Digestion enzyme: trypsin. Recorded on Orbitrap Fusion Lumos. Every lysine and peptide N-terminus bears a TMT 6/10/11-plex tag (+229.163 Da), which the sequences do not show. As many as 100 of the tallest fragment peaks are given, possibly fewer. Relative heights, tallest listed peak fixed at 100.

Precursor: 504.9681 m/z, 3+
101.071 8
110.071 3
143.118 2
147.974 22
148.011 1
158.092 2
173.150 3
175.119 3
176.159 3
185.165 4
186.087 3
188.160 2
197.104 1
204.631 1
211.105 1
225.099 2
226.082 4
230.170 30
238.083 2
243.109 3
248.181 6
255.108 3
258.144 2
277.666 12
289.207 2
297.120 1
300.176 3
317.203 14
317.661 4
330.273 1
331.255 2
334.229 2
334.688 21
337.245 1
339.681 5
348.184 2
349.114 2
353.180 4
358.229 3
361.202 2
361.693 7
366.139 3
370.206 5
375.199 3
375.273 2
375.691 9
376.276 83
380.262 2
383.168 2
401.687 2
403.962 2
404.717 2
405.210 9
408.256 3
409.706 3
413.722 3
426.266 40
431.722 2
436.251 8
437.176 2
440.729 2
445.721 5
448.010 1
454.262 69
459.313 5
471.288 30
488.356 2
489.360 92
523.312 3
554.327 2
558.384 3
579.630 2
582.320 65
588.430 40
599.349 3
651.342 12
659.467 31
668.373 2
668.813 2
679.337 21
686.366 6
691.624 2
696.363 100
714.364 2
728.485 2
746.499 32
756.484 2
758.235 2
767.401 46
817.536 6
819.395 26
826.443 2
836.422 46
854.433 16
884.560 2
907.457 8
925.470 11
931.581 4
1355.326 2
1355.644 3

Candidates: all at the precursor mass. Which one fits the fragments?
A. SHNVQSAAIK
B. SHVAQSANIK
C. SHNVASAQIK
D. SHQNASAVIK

Candidate D: SHQNASAVIK.

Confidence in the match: 99%
Fragment ions: 696.363 (b4+) | 489.360 (y2+) | 376.276 (y1+) | 454.262 (b2+) | 582.320 (b3+) | 836.422 (b6-H2O+) | 767.401 (b5+) | 588.430 (y3+) | 426.266 (a2+) | 746.499 (y5+) | 659.467 (y4+) | 230.170 (tag ion) | 679.337 (b4-NH3+) | 854.433 (b6+) | 317.203 (b1+) | 925.470 (b7+) | 375.691 (b5-NH3++) | 101.071 (imm(Q)) | 436.251 (b2-H2O+) | 907.457 (b7-H2O+) | 817.536 (y6+) | 339.681 (b4-H2O++) | 931.581 (y7+) | 186.087 (int. NA) | 375.199 (b5-H2O++) | 110.071 (imm(H)) | 243.109 (int. QN) | 289.207 (a1+) | 158.092 (int. NA-CO) | 554.327 (a3+) | 258.144 (int. SAV) | 728.485 (y5-H2O+) | 668.373 (a4+) | 826.443 (a6+)